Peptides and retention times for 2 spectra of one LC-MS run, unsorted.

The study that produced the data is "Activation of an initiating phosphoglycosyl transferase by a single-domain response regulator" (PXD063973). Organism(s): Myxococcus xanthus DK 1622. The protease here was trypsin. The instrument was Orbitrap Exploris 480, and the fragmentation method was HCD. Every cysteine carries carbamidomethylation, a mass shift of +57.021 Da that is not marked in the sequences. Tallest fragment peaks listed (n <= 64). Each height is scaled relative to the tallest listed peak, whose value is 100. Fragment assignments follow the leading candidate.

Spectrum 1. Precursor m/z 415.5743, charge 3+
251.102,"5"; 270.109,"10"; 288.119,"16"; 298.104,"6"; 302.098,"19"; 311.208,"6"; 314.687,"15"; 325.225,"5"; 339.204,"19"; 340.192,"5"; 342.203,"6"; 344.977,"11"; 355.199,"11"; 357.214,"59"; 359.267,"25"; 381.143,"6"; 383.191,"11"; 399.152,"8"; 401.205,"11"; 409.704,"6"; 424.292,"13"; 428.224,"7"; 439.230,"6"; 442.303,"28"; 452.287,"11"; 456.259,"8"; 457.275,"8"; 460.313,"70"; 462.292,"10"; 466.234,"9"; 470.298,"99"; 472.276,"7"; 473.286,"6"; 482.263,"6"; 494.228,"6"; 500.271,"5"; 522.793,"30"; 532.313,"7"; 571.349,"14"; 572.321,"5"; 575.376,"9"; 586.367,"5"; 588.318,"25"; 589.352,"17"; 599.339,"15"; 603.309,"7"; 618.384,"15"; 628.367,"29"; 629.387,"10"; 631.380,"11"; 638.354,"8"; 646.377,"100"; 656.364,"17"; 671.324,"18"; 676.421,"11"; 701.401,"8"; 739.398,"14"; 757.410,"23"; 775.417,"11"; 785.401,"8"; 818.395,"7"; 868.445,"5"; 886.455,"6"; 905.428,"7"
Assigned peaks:
  359.267 y3 +IVK
  460.313 y4 +T
  589.352 y5 +E
  646.377 y6 +G
  775.417 y7 +E
  357.214 b3 +KVE
  470.298 b4 +L
  599.339 b5 +E
  656.364 b6 +G
  785.401 b7 +E
  886.455 b8 +T
  500.271 b9(2+) +I
  442.303 y4-18
  571.349 y5-18
  572.321 y5-17
  628.367 y6-18
  314.687 y6-18(2+)
  757.410 y7-18
  339.204 b3-18
  340.192 b3-17
  452.287 b4-18
  638.354 b6-18
  868.445 b8-18
  270.109 GET-18 internal
  288.119 GET internal
  342.203 VEL internal
  401.205 GETI internal
Matches:
  KVELEGETIVK	firm
RT (min): 18.3

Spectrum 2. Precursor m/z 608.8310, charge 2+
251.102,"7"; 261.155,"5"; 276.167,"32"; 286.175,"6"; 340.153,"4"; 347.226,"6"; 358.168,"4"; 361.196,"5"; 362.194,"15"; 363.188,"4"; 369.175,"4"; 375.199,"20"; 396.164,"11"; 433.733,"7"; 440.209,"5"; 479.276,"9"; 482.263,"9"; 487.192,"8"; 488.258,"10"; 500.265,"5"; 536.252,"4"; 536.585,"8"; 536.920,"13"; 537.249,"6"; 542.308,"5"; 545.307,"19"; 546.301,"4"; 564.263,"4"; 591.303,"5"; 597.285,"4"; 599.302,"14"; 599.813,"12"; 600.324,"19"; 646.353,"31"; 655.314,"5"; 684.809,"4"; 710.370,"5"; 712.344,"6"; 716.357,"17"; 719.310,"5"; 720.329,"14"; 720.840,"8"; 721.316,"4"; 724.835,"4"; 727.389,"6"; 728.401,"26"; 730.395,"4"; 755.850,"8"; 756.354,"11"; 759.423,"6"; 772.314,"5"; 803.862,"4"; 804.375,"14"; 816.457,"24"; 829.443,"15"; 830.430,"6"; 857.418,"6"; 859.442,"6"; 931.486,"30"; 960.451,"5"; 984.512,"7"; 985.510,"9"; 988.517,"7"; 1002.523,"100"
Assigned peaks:
  261.155 y2 +NK
  375.199 y3 +N
  545.307 y5 +GI
  646.353 y6 +T
  816.457 y8 +GL
  931.486 y9 +D
  1002.523 y10 +A
  286.175 b3 +TIA
  358.168 y3-17
  984.512 y10-18
  440.209 b5-18
  600.324 precursor-17(2+)
  985.510 y10-18 isotope
Matches:
  TIADGLTGINNK	firm
RT (min): 20.0